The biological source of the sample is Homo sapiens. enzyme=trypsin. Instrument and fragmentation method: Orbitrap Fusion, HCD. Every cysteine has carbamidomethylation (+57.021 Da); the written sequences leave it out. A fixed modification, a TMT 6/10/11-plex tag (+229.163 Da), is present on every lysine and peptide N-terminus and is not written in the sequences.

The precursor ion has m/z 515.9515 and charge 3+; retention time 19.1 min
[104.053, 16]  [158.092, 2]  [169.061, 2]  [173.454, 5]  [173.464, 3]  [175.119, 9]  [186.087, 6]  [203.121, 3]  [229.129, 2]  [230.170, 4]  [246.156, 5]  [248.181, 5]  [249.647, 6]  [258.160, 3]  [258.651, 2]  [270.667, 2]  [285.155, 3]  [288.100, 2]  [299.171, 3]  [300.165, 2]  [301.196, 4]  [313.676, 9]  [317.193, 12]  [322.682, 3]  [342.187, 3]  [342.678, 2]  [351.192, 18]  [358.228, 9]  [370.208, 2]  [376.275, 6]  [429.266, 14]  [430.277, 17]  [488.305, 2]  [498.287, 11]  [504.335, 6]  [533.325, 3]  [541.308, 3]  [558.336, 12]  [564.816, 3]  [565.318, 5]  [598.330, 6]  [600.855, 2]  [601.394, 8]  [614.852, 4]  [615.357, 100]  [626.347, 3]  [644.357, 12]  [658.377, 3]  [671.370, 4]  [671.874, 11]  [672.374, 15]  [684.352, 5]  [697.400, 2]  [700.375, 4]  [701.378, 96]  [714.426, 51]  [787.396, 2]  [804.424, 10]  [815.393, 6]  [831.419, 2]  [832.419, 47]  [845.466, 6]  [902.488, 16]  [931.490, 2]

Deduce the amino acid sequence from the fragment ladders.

A neutral mass of 1544.833 Da follows from the precursor at m/z 515.9515 with charge 3+.

The y-ion series, read from the C-terminus, with a start of 19.018 (water plus a proton):
y1 175.119: +156.101 = R
y2 246.156: +71.037 = A
y3 317.193: +71.037 = A
y4 430.277: +113.084 = L/I
y5 558.336: +128.059 = Q
y6 615.357: +57.021 = G
y7 714.426: +99.069 = V
y8 845.466: +131.040 = M
y9 902.488: +57.022 = G
Gap from the last y ion to MH+: 643.35 = a gap that this step does not resolve

b-ion series, N-terminus onward, starting at 1.007 (a proton):
b1 358.228: +357.221 = Q with the terminal +229.16
b2 429.266: +71.038 = A
b4 644.357: +215.091 = a gap, perhaps N + T, or Q + S
b5 701.378: +57.021 = G
b6 832.419: +131.041 = M
b7 931.490: +99.071 = V

The steps fix QA{215.091}GMVGQLAAR, where a mass stands for residues that they leave open. Any L could be I.

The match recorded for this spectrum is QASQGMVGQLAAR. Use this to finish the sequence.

Gap 215.091 -> SQ (215.091)
Its calculated mass is 1544.830 Da, and the precursor gives 1544.833.

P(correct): 0.99
Labelled peaks: 104.053 immonium M | 158.092 y1-NH3 | 175.119 y1 | 186.087 internal-QG | 229.129 y2-NH3 | 230.170 whole tag | 246.156 y2 | 285.155 internal-VGQ | 299.171 internal-GQL | 300.165 y3-NH3 | 317.193 y3 | 358.228 b1 | 370.208 internal-GQLA | 429.266 b2 | 430.277 y4 | 488.305 a3 | 498.287 b3-H2O | 541.308 y5-NH3 | 558.336 y5 | 598.330 y6-NH3 | 615.357 y6 | 626.347 b4-H2O | 644.357 b4 | 684.352 b5-NH3 | 697.400 y7-NH3 | 701.378 b5 | 714.426 y7 | 804.424 a6 | 815.393 b6-NH3 | 832.419 b6 | 845.466 y8 | 902.488 y9 | 931.490 b7